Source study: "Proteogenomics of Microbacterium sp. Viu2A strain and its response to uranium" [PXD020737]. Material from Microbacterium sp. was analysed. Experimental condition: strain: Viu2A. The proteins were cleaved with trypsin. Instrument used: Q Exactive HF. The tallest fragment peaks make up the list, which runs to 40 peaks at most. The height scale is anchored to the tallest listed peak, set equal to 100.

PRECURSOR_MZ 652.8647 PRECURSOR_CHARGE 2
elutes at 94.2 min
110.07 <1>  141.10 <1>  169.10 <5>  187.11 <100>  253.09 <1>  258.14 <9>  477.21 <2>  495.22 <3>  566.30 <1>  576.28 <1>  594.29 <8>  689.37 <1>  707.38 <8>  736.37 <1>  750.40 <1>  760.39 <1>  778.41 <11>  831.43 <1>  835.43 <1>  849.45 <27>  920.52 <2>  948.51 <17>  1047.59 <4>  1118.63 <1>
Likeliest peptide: ELHDVLAAVVAPA
Confidence in the match: 0.99
Modified residues: none
Elemental formula: C59H97N15O18
Intensity explained: 98%
Bonds covered: 8 of 12
Identified fragments: 187.11 (y(2)), 849.45 (b(8)), 948.51 (b(9)), 778.41 (b(7)), 258.14 (y(3)), 594.29 (b(5)), 707.38 (b(6)), 169.10 (y(2)-H2O), 1047.59 (b(10)), 495.22 (b(4)), 920.52 (a(9)), 477.21 (b(4)-H2O), 110.07 (H immonium), 253.09 (int HD), 831.43 (b(8)-H2O), 689.37 (b(6)-H2O), 576.28 (b(5)-H2O), 566.30 (a(5)), 760.39 (b(7)-H2O), 1118.63 (b(11))